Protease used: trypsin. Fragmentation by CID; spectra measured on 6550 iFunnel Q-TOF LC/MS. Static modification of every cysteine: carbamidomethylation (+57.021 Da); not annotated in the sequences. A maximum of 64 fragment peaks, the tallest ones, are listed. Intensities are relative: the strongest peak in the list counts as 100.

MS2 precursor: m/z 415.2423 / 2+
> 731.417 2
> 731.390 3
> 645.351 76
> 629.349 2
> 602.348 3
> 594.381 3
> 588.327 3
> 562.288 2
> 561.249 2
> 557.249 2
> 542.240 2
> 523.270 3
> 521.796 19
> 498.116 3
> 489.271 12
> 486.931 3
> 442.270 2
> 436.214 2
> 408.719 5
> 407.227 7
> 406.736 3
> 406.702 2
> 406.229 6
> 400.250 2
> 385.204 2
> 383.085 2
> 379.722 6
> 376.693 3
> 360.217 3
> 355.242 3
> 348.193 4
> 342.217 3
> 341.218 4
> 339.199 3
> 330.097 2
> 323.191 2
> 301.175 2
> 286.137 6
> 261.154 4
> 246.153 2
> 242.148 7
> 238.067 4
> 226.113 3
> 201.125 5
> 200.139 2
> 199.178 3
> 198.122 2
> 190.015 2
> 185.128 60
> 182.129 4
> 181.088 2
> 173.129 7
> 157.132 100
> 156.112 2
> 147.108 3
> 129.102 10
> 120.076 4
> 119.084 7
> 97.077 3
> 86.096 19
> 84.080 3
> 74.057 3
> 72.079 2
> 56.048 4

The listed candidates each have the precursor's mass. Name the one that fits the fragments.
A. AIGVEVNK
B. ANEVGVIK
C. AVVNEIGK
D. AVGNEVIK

Best fit: A
Series b and y, matched ions: 9 for A, 1 for B, 1 for C and 2 for D.

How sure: 0.99
Peak assignments:
imm. V	72.08
imm. K-NH3	84.08
imm. L/I	86.10
y1-H2O	129.10
a2	157.13
b2	185.13
b3	242.15
y2	261.15
internal-GVE	286.14
b4	341.22
y3	360.22
y7++	379.72
internal-GVEV	385.20
p-H2O++	406.23
p-NH3++	406.74
y4	489.27
y5	588.33
y6	645.35